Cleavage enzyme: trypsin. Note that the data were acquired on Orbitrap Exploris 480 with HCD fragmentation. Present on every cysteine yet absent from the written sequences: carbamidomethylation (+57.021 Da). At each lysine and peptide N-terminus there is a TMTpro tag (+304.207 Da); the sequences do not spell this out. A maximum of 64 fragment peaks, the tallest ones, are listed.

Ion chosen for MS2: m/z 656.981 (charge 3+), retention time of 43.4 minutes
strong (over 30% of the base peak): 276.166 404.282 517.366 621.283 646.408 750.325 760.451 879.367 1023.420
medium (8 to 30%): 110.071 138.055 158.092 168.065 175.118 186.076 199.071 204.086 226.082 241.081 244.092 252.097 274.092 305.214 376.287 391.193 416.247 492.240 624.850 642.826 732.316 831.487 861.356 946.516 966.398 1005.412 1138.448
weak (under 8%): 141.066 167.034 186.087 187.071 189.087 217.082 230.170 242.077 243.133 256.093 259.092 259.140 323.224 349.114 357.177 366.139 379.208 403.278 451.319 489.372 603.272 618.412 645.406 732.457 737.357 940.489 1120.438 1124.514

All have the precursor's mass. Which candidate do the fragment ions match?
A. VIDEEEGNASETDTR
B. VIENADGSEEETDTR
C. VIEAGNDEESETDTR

VIENADGSEEETDTR, listed as B. Matched b and y ion counts: 7 for A, 16 for B and 9 for C.

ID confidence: very strong, 99%
Peak labels: 175.118 y1+, 276.166 y2+, 391.193 y3+, 492.240 y4+, 621.283 y5+, 750.325 y6+, 879.367 y7+, 966.398 y8+, 1023.420 y9+, 1138.448 y10+, 404.282 b1+, 517.366 b2+, 646.408 b3+, 760.451 b4+, 831.487 b5+, 946.516 b6+, 158.092 y1-NH3+, 259.140 y2-NH3+, 603.272 y5-H2O+, 732.316 y6-H2O+, 861.356 y7-H2O+, 1005.412 y9-H2O+, 1120.438 y10-H2O+, 376.287 a1+, 489.372 a2+, 618.412 a3+, 732.457 a4+, 186.087 int(NA), 187.071 int(AD), 189.087 int(SE-CO), 199.071 int(SE-H2O), 217.082 int(SE), 226.082 int(EN-H2O), 241.081 int(EE-H2O), 243.133 int(IE), 244.092 int(EN), 259.092 int(EE), 357.177 int(IEN), 305.214 intact tag